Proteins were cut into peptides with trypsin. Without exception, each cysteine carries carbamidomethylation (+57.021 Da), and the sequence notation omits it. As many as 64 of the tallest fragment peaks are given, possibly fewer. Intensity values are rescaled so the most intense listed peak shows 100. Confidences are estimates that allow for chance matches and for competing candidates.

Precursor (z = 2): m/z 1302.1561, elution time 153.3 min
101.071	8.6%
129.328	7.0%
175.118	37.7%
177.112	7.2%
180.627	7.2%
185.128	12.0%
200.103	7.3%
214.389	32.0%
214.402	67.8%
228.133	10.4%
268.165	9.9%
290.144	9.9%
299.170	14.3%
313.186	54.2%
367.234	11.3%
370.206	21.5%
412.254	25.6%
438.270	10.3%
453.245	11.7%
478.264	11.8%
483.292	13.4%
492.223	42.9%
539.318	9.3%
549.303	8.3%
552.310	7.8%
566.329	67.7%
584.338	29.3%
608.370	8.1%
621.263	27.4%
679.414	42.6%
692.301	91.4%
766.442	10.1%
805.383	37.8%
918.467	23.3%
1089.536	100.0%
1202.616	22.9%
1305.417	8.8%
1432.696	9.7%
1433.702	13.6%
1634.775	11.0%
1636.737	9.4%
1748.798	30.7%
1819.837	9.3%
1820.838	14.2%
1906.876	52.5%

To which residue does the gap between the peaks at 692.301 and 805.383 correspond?
The distance between the peaks is 113.082, which fits the residue mass of leucine or isoleucine (L/I), 113.084.

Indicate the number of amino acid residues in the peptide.
It has 25 residues.

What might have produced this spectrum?
IAQVATISANSDETIGNLIAEAMDR (firm, 99%)

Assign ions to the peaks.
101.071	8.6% immonium Q
129.328	7.0% ?
175.118	37.7% y1
177.112	7.2% ?
180.627	7.2% ?
185.128	12.0% b2
200.103	7.3% int. AQ
214.389	32.0% ?
214.402	67.8% ?
228.133	10.4% int. QV
268.165	9.9% ?
290.144	9.9% y2
299.170	14.3% int. AQV
313.186	54.2% b3
367.234	11.3% ?
370.206	21.5% int. AQVA
412.254	25.6% b4
438.270	10.3% ?
453.245	11.7% ?
478.264	11.8% ?
483.292	13.4% b5
492.223	42.9% y4
539.318	9.3% ?
549.303	8.3% ?
552.310	7.8% ?
566.329	67.7% b6-H2O
584.338	29.3% b6
608.370	8.1% ?
621.263	27.4% y5
679.414	42.6% b7-H2O
692.301	91.4% y6
766.442	10.1% b8-H2O
805.383	37.8% y7
918.467	23.3% y8
1089.536	100.0% y10
1202.616	22.9% y11
1305.417	8.8% ?
1432.696	9.7% y13
1433.702	13.6% y13 13C
1634.775	11.0% y15
1636.737	9.4% ?
1748.798	30.7% y16
1819.837	9.3% y17
1820.838	14.2% y17 13C
1906.876	52.5% y18

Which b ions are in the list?
b2, b3, b4, b5 and b6.